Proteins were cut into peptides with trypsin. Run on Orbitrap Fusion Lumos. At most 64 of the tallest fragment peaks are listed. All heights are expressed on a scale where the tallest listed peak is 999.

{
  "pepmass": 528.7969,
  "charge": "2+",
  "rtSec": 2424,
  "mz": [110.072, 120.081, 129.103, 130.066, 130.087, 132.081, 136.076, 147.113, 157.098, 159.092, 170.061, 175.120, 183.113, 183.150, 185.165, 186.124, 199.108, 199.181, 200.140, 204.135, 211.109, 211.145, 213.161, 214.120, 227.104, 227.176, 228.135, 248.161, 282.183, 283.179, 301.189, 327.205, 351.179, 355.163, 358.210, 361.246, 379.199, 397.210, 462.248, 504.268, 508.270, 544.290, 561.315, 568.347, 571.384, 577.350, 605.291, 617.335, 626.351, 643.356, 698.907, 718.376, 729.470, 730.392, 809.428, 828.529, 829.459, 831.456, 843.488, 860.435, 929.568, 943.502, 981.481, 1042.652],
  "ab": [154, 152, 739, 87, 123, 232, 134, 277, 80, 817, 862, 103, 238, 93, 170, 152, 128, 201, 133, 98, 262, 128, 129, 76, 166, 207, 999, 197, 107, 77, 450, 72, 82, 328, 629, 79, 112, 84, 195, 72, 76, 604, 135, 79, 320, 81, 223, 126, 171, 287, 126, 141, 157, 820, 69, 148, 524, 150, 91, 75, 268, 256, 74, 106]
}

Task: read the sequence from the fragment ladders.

The precursor m/z of 528.7969 at charge 2+ translates to a neutral mass of 1055.579 Da.

Starting from water plus a proton (19.018), the y series reads from the C-terminus:
y1 147.113: +128.095 = K
y2 204.135: +57.022 = G
y3 301.189: +97.054 = P
y4 358.210: +57.021 = G
y5 544.290: +186.080 = W
y6 643.356: +99.066 = V
y7 730.392: +87.036 = S
y8 829.459: +99.067 = V
y9 943.502: +114.043 = N
From the end of the y ladder to the whole peptide (MH+): 113.08 = L/I

The b-ion series, read from the N-terminus, with a start of 1.007 (one proton):
b2 228.135: +227.128 = a gap consistent with A + R, or L/I + N, or Q + V
b3 327.205: +99.070 = V

This spectrum was matched to LNVSVWGPGK, which has a computed mass of 1055.576 Da. Caveat: nothing in these steps tells L from I.

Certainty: confident, 99%
Identified fragments:
| m/z | ion |
|---|---|
| 147.113 | y1 |
| 204.135 | y2 |
| 301.189 | y3 |
| 358.210 | y4 |
| 544.290 | y5 |
| 643.356 | y6 |
| 730.392 | y7 |
| 829.459 | y8 |
| 943.502 | y9 |
| 228.135 | b2 |
| 327.205 | b3 |
| 129.103 | y1-H2O |
| 130.087 | y1-NH3 |
| 186.124 | y2-H2O |
| 283.179 | y3-H2O |
| 211.109 | b2-NH3 |
| 397.210 | b4-NH3 |
| 200.140 | a2 |
| 214.120 | NV internal |
| 159.092 | imm. W |